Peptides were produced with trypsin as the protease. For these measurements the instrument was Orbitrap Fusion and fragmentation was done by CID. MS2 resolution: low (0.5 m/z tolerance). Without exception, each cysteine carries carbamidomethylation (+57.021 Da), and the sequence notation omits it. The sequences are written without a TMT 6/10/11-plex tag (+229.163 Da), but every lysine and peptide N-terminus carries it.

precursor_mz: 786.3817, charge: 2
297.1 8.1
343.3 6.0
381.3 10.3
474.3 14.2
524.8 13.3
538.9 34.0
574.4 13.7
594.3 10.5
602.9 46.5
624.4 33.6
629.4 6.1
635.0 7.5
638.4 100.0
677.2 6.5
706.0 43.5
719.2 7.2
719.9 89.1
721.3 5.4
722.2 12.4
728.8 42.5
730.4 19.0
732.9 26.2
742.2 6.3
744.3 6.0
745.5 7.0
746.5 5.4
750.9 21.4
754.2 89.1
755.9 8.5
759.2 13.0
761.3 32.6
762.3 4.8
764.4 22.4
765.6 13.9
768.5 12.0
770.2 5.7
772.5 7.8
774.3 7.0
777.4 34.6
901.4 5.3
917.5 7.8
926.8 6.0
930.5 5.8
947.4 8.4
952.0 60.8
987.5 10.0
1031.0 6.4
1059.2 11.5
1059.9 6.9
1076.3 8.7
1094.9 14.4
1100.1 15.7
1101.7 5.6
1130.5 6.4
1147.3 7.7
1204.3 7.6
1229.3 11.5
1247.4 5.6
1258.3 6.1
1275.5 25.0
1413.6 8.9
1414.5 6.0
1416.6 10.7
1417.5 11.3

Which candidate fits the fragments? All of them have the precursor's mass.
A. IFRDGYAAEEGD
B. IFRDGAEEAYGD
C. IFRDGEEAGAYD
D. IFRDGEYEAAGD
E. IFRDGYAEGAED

Candidate C. b and y ion matches: 6 for A, 8 for B, 17 for C, 8 for D and 6 for E.

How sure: almost certain, 99%
What each peak is:
638.4: b(10)^2
754.2: y(7)
719.9: b(11)^2
602.9: b(9)^2
777.4: prec-18^2
538.9: b(7)^2
761.3: b(4)
1275.5: b(10)
474.3: b(6)^2
574.4: b(8)^2
1229.3: y(11)
1076.3: b(7)
947.4: b(6)
297.1: y(2)
1147.3: b(8)
1130.5: b(8)-17
629.4: b(3)-17
343.3: b(1)
744.3: b(4)-17
930.5: b(6)-17
762.3: b(4) 13C